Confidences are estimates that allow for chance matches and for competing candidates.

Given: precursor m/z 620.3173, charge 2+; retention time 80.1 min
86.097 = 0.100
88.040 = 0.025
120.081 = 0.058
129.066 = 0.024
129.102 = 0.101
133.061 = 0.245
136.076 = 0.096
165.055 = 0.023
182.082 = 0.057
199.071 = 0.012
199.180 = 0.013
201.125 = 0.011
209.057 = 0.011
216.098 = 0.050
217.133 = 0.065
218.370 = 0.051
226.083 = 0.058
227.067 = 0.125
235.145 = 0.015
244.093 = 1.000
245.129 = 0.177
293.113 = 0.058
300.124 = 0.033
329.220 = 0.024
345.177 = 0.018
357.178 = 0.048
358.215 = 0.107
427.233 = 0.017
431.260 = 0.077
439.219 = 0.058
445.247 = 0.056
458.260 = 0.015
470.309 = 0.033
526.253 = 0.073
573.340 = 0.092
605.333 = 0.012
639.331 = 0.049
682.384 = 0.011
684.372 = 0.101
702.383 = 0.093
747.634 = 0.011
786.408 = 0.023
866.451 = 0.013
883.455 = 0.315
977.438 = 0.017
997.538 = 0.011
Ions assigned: 86.097 [imm. L/I], 88.040 [a1], 120.081 [imm. F], 136.076 [imm. Y], 182.082 [y1], 201.125 [int IS], 216.098 [a2], 217.133 [int PF-CO], 226.083 [b2-H2O], 227.067 [b2-NH3], 244.093 [b2], 245.129 [int PF], 293.113 [y2-H2O], 329.220 [int ISK], 345.177 [int SKE], 357.178 [b3], 358.215 [int IPF], 439.219 [y3], 445.247 [int PFIS], 458.260 [int ISKE], 526.253 [y4], 573.340 [int PFISK], 639.331 [y5], 702.383 [int PFISKE], 786.408 [y6], 883.455 [y7]
Candidates, best first: {"DQIPFISKEY": "99%"}
Mods: none; Calculated monoisotopic mass: 1238.6183 Da; Precursor mass error: +1.4 ppm; Intensity explained: 77%; Bond coverage: 7 of 9; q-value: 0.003; Protein: WD repeat-containing protein 19 (WDR19, Q8NEZ3); Position in protein: 772-781; Neutral mass: 1238.620 Da

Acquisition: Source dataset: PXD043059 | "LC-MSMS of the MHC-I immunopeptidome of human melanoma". The sample is from Homo sapiens. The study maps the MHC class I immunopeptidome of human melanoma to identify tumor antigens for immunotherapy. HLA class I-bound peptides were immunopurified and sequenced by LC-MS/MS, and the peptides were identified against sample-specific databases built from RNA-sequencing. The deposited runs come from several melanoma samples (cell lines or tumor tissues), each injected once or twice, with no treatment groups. The sample: extract: MHC class I immunoprecipitated peptides. Take into account that no protease digestion was applied to these peptides. The measurements were made on orbitrap.